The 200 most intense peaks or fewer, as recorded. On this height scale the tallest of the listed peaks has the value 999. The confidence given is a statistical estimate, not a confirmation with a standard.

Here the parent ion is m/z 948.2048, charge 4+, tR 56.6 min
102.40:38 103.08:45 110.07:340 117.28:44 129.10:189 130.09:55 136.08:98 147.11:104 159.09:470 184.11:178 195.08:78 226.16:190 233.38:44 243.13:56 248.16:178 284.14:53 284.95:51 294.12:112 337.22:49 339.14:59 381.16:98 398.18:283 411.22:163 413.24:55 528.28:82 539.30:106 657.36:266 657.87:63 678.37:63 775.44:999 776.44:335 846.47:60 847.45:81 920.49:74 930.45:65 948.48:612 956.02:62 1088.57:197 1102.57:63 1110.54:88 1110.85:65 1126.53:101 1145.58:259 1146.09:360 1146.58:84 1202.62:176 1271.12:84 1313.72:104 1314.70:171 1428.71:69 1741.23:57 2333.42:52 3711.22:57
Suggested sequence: NPWSM(ox)DENLM(ox)HISYEAGILENPKNQAPPGLYTK (90%)
PTMs: oxidation on M5 and oxidation on M10 | Calculated mass: 3788.7814 Da | Error: +2.3 ppm | Matched intensity: 66% | Backbone bonds with an ion: 13 of 32 | Neutral mass: 3788.790 Da | Residues the ladder does not order: N1-W3, S4-M10, H11-I12, S13-E15, G17-N21, P22-K23, N24-Q25, P28-L30
Annotation: y7 = 775.44, immonium W = 159.09, immonium H = 110.07, y7+i = 776.44, b3 = 398.18, y12^2 = 657.36, y21^2 = 1145.58, y10 = 1088.57, int. PK = 226.16, y1-18 = 129.10, a2 = 184.11, y2 = 248.16, y3 = 411.22, y1 = 147.11, y12 = 1313.72, immonium Y = 136.08, b3-17 = 381.16, int. PPGLY = 528.28, y23^3 = 847.45, b2-17 = 195.08, y17^2 = 920.49, y6 = 678.37, y12^2+i = 657.87, y18^2 = 956.02, y8 = 846.47, int. LE = 243.13, y1-17 = 130.09, int. PW = 284.14

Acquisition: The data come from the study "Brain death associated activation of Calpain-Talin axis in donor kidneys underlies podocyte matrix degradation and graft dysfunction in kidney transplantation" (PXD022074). The sample is from Homo sapiens. Protease: trypsin. Note that the instrument was Q Exactive HF.